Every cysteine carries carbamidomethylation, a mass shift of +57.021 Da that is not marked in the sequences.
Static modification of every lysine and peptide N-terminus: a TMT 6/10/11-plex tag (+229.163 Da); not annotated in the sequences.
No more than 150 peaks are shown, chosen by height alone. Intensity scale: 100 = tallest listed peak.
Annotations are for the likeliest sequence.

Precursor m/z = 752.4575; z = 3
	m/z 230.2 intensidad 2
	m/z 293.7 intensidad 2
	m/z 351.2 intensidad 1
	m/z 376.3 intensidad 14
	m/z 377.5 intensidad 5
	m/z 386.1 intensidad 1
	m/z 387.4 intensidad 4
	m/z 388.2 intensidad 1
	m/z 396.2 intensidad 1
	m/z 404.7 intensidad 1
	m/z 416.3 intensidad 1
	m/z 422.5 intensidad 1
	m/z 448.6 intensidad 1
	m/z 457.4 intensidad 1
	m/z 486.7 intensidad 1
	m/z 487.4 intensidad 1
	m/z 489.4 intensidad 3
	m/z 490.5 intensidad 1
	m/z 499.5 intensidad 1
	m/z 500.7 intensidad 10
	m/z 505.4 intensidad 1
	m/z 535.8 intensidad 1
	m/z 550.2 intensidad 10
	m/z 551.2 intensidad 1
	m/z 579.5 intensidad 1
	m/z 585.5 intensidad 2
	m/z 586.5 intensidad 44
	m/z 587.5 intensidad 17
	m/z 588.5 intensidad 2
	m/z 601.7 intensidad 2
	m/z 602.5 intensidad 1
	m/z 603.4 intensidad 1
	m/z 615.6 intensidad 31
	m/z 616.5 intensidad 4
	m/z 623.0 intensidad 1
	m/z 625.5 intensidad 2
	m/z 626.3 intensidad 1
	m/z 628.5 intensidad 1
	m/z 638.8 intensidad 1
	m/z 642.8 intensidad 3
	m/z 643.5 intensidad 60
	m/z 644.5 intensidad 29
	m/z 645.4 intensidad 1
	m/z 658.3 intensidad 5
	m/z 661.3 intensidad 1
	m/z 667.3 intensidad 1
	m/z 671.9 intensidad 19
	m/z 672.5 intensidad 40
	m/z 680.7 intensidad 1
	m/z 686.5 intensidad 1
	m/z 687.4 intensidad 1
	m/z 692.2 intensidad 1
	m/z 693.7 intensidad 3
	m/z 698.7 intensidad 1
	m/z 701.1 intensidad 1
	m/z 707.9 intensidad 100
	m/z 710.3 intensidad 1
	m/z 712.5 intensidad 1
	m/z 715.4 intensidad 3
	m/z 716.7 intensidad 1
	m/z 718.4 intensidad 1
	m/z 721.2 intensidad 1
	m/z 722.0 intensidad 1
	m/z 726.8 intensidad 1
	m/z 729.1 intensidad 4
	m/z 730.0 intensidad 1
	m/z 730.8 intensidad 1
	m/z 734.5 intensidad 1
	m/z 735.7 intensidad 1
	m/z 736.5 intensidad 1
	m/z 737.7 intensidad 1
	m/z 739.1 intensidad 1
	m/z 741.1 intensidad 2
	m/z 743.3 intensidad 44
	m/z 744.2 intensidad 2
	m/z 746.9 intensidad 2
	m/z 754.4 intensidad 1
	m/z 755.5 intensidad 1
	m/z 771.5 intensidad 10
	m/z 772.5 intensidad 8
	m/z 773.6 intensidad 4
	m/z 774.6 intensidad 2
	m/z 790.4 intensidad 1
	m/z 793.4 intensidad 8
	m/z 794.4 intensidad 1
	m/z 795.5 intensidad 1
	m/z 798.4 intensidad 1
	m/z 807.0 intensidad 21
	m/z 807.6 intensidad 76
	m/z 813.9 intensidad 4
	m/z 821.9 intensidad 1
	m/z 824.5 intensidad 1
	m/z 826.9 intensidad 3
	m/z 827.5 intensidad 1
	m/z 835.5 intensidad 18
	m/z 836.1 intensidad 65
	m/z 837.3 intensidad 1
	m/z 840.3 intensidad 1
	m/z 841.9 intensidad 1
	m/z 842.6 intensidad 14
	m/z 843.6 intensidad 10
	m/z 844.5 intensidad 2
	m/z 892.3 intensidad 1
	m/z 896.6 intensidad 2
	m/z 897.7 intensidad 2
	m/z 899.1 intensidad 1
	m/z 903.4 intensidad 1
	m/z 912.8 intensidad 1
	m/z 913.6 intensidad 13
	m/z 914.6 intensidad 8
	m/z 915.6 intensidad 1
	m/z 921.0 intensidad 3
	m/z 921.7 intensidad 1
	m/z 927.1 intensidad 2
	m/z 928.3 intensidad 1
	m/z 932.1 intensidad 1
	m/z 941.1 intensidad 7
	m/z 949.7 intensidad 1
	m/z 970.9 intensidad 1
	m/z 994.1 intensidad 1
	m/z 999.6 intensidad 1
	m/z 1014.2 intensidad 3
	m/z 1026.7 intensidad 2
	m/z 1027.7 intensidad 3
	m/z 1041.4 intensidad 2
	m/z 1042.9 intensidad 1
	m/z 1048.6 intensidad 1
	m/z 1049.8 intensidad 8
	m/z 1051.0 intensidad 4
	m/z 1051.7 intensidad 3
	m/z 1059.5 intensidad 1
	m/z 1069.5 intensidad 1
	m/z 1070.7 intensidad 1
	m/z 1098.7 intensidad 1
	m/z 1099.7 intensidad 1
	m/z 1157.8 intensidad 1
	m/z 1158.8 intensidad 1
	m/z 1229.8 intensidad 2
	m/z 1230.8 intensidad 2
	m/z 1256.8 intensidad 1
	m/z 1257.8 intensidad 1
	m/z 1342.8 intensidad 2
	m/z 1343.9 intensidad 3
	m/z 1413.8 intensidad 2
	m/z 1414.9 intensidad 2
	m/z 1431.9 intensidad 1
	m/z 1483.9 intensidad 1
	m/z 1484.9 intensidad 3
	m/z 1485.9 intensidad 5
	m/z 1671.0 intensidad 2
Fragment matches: 376.3 -> y1, 489.4 -> y2, 586.5 -> y3, 643.5 -> y4, 771.5 -> y5, 842.6 -> y6, 913.6 -> y7, 1026.7 -> y8, 693.7 -> y11++, 773.6 -> b2, 387.4 -> b2++, 500.7 -> b4++, 550.2 -> b5++, 615.6 -> b6++, 1342.8 -> b7, 671.9 -> b7++, 707.9 -> b8++, 1484.9 -> b9, 743.3 -> b9++, 807.0 -> b10++, 835.5 -> b11++, 377.5 -> y1 isotope, 490.5 -> y2 isotope, 587.5 -> y3 isotope, 644.5 -> y4 isotope, 774.6 -> b2 isotope, 914.6 -> y7 isotope
Likeliest peptide: WKPEVMIAAQGPLK [99%]
Mods: only the fixed ones
Theoretical neutral mass: 2254.3480 Da
Mass error: +1.2 ppm
Bond coverage: 12 of 13
Protein's organism: Homo sapiens
Neutral mass: 2254.351 Da
Peptide ends: one end was not made by the enzyme

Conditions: This sample is of Homo sapiens origin. The peptides come from proteins digested with trypsin. The measurements used Orbitrap Fusion Lumos as the mass spectrometer and CID for fragmentation. Low-resolution MS/MS; allow 0.5 m/z on fragment masses.